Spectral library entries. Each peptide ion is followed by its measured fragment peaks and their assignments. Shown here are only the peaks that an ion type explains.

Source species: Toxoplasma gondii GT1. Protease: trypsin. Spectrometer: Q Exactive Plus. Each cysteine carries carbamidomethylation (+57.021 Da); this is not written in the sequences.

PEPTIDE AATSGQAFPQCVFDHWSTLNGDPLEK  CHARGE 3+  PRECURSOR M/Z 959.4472
200.103 2 int QA
211.143 7 int PL
226.118 13 b3-H2O
244.129 5 b3
257.124 2 int GQA
258.144 8 y2-H2O
270.105 3 int GDP
273.118 9 int SGQ
276.154 10 y2
313.149 5 b4-H2O
340.186 10 int PLE
344.156 4 int SGQA
370.170 3 b5-H2O
374.163 2 int TSGQ
386.149 4 int PQC
468.280 3 y4-H2O
486.291 100 y4
498.230 5 b6-H2O
516.240 4 b6
569.271 3 b7-H2O
570.256 4 b7-NH3
587.276 8 b7
658.343 4 y6
716.339 9 b8-H2O
734.343 3 b8
747.311 9 int PQCVFD
772.384 8 y7
986.516 3 y9
1063.480 5 y18-NH3++
1063.988 7 y18-NH3++ M+1
1071.998 53 y18++
1073.535 17 y10
1145.534 17 y19++
1181.055 12 y20++
1259.629 8 y11
1273.580 3 y22++
1317.105 4 y23++
1396.689 4 y12
Probability correct: 99%